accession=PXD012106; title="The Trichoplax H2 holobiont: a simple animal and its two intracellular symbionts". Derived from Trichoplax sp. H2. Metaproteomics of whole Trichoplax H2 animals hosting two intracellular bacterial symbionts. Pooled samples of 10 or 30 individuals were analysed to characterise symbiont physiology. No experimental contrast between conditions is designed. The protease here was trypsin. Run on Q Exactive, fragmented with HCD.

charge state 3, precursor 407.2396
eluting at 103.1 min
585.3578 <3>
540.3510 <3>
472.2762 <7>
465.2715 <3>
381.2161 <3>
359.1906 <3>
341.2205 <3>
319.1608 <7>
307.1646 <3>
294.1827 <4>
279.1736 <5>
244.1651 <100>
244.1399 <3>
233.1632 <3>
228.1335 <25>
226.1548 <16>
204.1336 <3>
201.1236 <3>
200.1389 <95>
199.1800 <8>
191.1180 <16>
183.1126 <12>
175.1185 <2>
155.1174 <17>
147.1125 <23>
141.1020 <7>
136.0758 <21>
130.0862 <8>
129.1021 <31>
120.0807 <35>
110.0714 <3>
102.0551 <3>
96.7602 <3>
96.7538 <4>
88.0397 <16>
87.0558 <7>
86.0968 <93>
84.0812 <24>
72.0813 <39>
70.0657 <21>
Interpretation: KVVNVAVESFK
Confidence: 90%
Runners-up: none
Mods: none
Molecular formula: C56H94N14O16
Mass error: -0.2 ppm
Explained intensity: 29%
Cleavages seen: 4 of 10
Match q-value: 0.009
Protein: Dolichyl-diphosphooligosaccharide--protein glycosyltransferase subunit 2 (TRIADDRAFT_64329, B3SAA0)
Neutral mass: 1218.697 Da
Residues whose order the peaks leave open: K1-V5, A6-E8
Annotation: [(72.0813, "Imm-V"), (84.0812, "Imm-K-NH3"), (87.0558, "Imm-N"), (102.0551, "Imm-E"), (120.0807, "Imm-F"), (129.1021, "y1-H2O"), (130.0862, "y1-NH3"), (147.1125, "y1"), (155.1174, "b3-H2O++"), (294.1827, "y2"), (381.2161, "y3"), (540.3510, "b5")]
Probably mixed in: NIIIDPK (2+, m/z 406.75): b2 228.1335, y2 244.1651, b3 341.2205, y3 359.1906, y4 472.2762, y5 585.3578